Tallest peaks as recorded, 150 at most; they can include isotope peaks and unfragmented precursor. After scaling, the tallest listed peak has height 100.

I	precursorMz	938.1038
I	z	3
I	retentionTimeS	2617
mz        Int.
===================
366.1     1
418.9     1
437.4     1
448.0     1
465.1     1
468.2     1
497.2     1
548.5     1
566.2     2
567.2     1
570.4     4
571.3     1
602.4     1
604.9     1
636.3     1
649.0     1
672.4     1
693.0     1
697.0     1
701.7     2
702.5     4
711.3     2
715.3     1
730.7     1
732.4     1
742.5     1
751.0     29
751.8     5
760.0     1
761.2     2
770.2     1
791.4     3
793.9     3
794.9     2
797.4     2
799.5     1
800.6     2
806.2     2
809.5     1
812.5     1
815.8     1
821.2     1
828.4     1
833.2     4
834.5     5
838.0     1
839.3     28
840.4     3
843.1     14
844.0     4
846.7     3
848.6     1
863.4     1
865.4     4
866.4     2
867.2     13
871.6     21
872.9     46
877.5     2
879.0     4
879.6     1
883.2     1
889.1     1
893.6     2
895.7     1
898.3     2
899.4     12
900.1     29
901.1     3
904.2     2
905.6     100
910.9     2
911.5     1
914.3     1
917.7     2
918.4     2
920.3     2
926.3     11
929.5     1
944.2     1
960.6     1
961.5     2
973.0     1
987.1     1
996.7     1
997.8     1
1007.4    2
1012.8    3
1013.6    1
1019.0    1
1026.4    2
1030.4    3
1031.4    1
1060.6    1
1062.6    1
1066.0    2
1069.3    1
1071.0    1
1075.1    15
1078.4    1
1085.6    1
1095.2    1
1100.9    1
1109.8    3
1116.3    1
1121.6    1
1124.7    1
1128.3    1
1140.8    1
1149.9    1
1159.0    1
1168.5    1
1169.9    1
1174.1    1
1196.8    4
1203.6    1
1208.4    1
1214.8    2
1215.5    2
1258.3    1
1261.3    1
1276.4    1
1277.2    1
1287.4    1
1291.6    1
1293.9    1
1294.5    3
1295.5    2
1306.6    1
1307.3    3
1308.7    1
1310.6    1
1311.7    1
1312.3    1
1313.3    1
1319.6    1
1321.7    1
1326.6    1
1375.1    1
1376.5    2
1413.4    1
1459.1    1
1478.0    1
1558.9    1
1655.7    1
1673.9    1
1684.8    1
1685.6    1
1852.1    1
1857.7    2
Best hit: LS(+79.97)PAKSPSLS(+79.97)PSPPS(+79.97)PIEKTPLGER
How sure: 0.60
Competing matches: LSPAKS(+79.97)PSLS(+79.97)PSPPS(+79.97)PIEKTPLGER (prob. 0.25); other (prob. 0.15)
The fragments leave the site open.
Protein's organism: Mus musculus
Fragment annotation (best match): 800.6 is y7 | 570.4 is y10^2+ | 751.0 is y13^2+ | 843.1 is y15^2+ | 926.3 is y16^2+ | 1075.1 is y19^2+ | 761.2 is b7 | 701.7 is y13-H3PO4^2+ | 793.9 is y15-H3PO4^2+ | 1109.8 is y20-H2O^2+ | 566.2 is b6-H3PO4 | 1030.4 is b10-H3PO4 | 1294.5 is b12-H2O | 905.6 is prec-H3PO4^3+ | 1031.4 is b10-H3PO4 isotope

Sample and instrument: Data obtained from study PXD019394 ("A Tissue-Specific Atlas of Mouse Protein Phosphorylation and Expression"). The sample was sourced from Mus musculus. Experimental condition: run type: fraction series; material: testis; extract: phosphopeptides, SCX-IMAC enrichment; fraction: 6. Enzymatic digestion was performed using trypsin. Data were collected with CID fragmentation on LTQ Orbitrap. Fragment masses are of low resolution, good to about 0.5 m/z.